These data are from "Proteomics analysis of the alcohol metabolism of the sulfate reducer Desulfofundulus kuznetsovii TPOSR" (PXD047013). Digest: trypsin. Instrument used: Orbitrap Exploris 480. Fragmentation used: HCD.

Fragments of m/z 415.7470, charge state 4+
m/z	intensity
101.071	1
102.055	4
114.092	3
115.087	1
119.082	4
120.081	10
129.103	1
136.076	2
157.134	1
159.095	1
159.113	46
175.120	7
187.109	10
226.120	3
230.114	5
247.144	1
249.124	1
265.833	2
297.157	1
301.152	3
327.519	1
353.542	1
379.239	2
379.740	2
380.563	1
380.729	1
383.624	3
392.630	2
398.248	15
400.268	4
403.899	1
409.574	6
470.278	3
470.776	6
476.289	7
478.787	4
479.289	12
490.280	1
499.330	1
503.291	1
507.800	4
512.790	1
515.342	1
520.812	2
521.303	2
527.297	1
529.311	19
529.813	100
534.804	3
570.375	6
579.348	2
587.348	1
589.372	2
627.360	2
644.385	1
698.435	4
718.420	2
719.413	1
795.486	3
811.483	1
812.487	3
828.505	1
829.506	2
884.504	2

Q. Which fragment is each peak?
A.
mz,ion
175.120,y(1)+ +R
400.268,y(3)+ +PK
570.375,y(5)+ +AV
698.435,y(6)+ +Q
795.486,y(7)+ +P
398.248,y(7)++
265.833,y(7)+++
476.289,b(4)+
589.372,b(5)+ +I
718.420,b(6)+ +E
527.297,y(9)-H2O++
101.071,immonium Q
102.055,immonium E
120.081,immonium F
136.076,immonium Y

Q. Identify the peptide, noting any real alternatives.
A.
- KAIYIEFPQAVPKR | 0.99

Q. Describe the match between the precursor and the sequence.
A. A theoretical m/z of 415.7450 puts the error at +4.9 ppm.

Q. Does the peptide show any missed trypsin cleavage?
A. The chain stayed uncut after K1 and K13, which makes 2.